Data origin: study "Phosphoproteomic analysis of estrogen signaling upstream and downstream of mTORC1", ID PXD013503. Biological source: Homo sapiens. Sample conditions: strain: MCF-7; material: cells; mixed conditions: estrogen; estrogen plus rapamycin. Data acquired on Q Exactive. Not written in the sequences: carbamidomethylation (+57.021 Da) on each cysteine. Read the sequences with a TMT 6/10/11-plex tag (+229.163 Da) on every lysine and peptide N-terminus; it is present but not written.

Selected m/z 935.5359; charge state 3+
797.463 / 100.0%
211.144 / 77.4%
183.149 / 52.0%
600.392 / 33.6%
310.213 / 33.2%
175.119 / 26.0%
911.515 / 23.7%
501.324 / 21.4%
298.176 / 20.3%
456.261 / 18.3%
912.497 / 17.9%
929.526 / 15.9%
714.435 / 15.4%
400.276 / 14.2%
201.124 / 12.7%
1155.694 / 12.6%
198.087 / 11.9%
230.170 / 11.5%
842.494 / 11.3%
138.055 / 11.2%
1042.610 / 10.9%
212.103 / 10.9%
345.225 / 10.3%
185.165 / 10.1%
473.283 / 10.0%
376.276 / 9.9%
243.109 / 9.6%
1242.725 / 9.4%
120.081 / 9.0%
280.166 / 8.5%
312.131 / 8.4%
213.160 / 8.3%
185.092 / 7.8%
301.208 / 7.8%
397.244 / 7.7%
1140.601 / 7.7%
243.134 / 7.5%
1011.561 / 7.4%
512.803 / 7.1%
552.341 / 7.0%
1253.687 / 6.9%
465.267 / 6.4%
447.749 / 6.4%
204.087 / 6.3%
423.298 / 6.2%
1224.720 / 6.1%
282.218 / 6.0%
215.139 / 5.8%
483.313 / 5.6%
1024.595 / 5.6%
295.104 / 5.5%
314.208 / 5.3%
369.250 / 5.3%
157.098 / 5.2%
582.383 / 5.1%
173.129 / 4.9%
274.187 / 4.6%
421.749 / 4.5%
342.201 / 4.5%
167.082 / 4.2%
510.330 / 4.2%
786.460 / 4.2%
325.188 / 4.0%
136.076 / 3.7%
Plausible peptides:
  AVTVNQSLLSPLVLEVDPNIQAVR [99%]
PTMs: only the fixed ones | Formula: C122[13C]4H215N32[15N]O38 | Calculated mass: 2803.6010 Da | Error: -5.4 ppm | Intensity explained: 87% | Bonds covered: 19 of 23
Labelled peaks: 797.463 y7; 211.144 internal-PL; 183.149 internal-PL-CO; 600.392 b4; 310.213 internal-PLV; 175.119 y1; 911.515 b7-H2O; 501.324 b3; 298.176 internal-LSP; 456.261 y4-NH3; 912.497 y8; 929.526 b7; 714.435 b5; 400.276 b2; 201.124 internal-VT; 1155.694 b9; 230.170 whole tag; 842.494 b6; 1042.610 b8; 212.103 internal-PN; 345.225 y3; 185.165 internal-LV-CO; 473.283 y4; 243.109 internal-NQ; 1242.725 b10; 280.166 internal-LSP-H2O; 213.160 internal-LV; 185.092 internal-SP; 301.208 b1; 397.244 internal-SPLV; 1140.601 y10; 243.134 internal-LE; 1011.561 y9; 552.341 internal-PLVLE; 1253.687 y11; 423.298 internal-PLVL; 1224.720 b10-H2O; 215.139 internal-LE-CO; 483.313 b3-H2O; 1024.595 b8-H2O; 314.208 internal-SLL; 157.098 internal-SP-CO; 582.383 b4-H2O; 173.129 internal-VT-CO; 274.187 y2; 342.201 internal-VLE; 167.082 internal-SP-H2O; 325.188 internal-PNI